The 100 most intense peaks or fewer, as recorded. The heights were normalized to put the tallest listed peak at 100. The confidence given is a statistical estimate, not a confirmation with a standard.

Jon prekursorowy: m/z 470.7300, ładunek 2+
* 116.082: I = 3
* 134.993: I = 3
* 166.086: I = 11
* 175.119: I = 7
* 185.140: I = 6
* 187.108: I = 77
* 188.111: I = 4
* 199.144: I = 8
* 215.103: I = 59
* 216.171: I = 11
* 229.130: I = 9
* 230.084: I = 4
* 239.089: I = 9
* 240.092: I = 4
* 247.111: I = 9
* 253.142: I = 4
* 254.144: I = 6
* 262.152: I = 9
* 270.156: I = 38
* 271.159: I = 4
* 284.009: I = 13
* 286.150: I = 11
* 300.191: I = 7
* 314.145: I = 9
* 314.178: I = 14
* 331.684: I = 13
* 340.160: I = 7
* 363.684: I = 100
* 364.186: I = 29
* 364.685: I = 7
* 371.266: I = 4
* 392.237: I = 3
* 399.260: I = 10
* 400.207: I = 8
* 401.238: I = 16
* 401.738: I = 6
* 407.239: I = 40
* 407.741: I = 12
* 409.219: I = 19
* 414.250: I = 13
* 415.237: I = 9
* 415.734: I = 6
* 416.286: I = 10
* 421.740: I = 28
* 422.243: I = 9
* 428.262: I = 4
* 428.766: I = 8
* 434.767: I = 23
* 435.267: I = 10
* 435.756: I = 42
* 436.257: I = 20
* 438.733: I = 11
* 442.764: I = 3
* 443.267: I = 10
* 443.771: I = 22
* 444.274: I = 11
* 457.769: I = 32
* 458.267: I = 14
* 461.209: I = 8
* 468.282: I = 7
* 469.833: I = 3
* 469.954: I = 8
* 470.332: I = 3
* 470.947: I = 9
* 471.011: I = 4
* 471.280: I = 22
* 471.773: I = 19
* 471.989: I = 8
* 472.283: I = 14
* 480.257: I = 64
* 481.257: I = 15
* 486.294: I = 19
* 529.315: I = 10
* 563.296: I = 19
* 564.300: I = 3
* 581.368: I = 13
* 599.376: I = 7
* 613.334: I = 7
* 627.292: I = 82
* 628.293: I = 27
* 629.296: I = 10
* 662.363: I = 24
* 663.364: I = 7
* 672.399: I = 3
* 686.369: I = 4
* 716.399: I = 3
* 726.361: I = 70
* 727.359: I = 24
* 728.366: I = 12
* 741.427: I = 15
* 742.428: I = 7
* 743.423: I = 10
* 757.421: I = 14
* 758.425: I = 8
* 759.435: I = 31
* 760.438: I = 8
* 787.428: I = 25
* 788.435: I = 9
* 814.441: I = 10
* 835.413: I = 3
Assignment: DVVM(+15.99)AFSR
P(correct): 0.99
Modifications: oxidation on M4
Theoretical neutral mass: 939.4484 Da
Backbone bonds with an ion: 6 of 7
Organism: Homo sapiens
Measured neutral mass: 939.445 Da
Order taken from the database: D1-V2
Identified fragments: 175.119 -> y1 +R; 262.152 -> y2 +S; 409.219 -> y3 +F; 480.257 -> y4 +A; 627.292 -> y5 +M(+15.99); 726.361 -> y6 +V; 363.684 -> y6^2+; 215.103 -> b2 +DV; 461.209 -> b4 +VM(+15.99); 563.296 -> y5-64; 662.363 -> y6-64; 331.684 -> y6-64^2+; 187.108 -> a2; 438.733 -> parent-64^2+; 188.111 -> a2 M+1; 364.186 -> y6^2+ M+1; 364.685 -> y6^2+ M+2; 481.257 -> y4 M+1; 564.300 -> y5-64 M+1; 628.293 -> y5 M+1; 629.296 -> y5 M+2; 663.364 -> y6-64 M+1; 727.359 -> y6 M+1; 728.366 -> y6 M+2

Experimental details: In terms of species, the sample is from Homo sapiens. Fragmented using HCD.